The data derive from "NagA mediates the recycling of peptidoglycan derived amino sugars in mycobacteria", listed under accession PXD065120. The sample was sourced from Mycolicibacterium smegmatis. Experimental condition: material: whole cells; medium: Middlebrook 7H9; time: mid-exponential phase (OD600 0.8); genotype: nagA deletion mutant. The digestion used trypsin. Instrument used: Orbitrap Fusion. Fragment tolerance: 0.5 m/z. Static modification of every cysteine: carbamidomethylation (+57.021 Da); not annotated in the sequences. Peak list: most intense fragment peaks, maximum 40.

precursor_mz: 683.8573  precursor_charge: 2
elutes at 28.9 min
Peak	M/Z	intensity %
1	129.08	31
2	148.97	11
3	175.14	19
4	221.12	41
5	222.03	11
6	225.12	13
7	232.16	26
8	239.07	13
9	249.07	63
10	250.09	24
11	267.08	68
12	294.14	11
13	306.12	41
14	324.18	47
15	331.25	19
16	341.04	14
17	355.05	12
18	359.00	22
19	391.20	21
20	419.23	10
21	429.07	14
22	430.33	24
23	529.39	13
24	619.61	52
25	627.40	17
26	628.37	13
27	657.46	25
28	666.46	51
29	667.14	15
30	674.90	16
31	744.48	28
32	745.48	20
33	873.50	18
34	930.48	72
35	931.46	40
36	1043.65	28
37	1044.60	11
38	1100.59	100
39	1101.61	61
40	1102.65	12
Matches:
1. EHGLGESQVVVGR [99%]
Mods: none
Chemical formula: C57H95N19O20
Calculated monoisotopic mass: 1365.7001 Da
Bond coverage: 12 of 12
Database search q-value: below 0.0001
Order not fixed by the main ion series: none
Ions assigned: 175.14 y1 | 232.16 y2 | 239.07 a2 | 249.07 b2-H2O | 267.08 b2 | 306.12 b3-H2O | 324.18 b3 | 331.25 y3 | 419.23 b4-H2O | 430.33 y4 | 529.39 y5 | 619.61 y12 2+ | 657.46 y6 | 674.90 precursor-H2O 2+ | 744.48 y7 | 873.50 y8 | 930.48 y9 | 931.46 y9 isotope | 1043.65 y10 | 1044.60 y10 isotope | 1100.59 y11 | 1101.61 y11 isotope